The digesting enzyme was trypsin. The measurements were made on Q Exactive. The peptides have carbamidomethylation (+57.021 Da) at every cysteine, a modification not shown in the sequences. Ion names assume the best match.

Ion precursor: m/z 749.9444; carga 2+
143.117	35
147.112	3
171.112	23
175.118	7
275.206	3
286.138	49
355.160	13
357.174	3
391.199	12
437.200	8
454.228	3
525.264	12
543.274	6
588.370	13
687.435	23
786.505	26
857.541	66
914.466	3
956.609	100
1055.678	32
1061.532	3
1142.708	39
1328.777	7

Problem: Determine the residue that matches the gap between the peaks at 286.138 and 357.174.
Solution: That is a gap of 71.036, so it matches alanine (A) (residue mass 71.037).

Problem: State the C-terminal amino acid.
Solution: That is lysine (K).

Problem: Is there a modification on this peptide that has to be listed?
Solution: None to report.

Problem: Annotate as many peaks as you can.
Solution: 147.112 is y1; 275.206 is y2; 588.370 is y5; 687.435 is y6; 786.505 is y7; 857.541 is y8; 956.609 is y9; 1055.678 is y10; 1142.708 is y11; 1328.777 is y13; 171.112 is b2; 286.138 is b3; 357.174 is b4; 543.274 is b6; 525.264 is b6-H2O; 143.117 is a2

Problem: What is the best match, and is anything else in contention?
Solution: GIDASVVAVVAELKK - high

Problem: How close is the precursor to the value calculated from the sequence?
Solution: By calculation the m/z is 749.9456, which means an error of -1.6 ppm.